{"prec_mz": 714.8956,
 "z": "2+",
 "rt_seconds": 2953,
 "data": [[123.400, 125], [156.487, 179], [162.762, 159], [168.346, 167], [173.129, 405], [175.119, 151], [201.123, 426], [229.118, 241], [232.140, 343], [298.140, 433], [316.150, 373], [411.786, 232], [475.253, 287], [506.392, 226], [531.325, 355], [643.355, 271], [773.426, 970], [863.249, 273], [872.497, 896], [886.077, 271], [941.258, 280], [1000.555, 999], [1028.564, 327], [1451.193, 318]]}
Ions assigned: 175.119 -> y1 +R | 232.140 -> y2 +G | 531.325 -> y5 +SLV | 773.426 -> y7 +NQ | 872.497 -> y8 +V | 1000.555 -> y9 +Q | 229.118 -> b2 +VE | 316.150 -> b3 +S | 298.140 -> b3-H2O | 201.123 -> a2
Putative peptide: VESIQVNQSLVGR [99%]
Formula: C60H105N19O21
Calculated monoisotopic mass: 1427.7732 Da
Precursor error: +2.4 ppm
Share of listed intensity explained: 60%
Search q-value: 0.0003
Protein: YdbS-like PH domain-containing protein (THSYN_14875, A0A2K8U972)
Organism: Candidatus Thiodictyon
Precursor neutral mass: 1427.777 Da
Order taken from the database: V1-E2, N7-Q8, S9-V11

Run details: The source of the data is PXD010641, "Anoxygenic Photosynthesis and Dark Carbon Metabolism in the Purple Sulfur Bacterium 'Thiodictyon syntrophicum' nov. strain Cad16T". The sample material stems from Candidatus Thiodictyon syntrophicum str. Cad16. Experimental condition: strain: Cad16T; genome: GCA_002813775.1; material: cells from in situ dialysis bag culture; medium: autotrophic Pfennig's medium II; setting: Lake Cadagno chemocline, in situ. Digest: trypsin. Fragment spectra were generated by HCD and measured on Q Exactive.